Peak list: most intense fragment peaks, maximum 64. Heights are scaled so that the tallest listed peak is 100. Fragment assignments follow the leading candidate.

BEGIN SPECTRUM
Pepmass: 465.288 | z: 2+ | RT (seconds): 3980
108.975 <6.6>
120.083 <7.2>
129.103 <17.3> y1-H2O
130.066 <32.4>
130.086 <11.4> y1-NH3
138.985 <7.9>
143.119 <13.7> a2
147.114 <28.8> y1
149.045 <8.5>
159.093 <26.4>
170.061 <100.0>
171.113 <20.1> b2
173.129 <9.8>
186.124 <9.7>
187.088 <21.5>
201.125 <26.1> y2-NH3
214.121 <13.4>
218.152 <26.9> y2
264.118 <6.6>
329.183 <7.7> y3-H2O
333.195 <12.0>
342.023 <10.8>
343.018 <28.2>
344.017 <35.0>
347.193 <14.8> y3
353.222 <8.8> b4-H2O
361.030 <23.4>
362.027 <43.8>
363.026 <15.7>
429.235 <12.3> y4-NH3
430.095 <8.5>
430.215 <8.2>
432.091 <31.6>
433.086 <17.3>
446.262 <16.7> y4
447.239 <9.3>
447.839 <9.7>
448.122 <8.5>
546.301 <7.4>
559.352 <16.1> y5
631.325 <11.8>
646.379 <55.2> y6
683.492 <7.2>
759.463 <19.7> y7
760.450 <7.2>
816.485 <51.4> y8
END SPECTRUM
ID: LGLSLVEAK
P(correct): 99%
Alternative assignments: none found
Modified residues: none
Chemical formula: C42H76N10O13
Explained intensity: 39%
Bonds covered: 8 of 8
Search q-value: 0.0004
Taxon: Saccharomyces cerevisiae
Measured neutral mass: 928.561 Da
Specificity: one end was not made by the enzyme
Order not shown by the fragments: none

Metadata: The sample derives from Saccharomyces cerevisiae. The protein sample was treated with trypsin for digestion. Frag. method: HCD.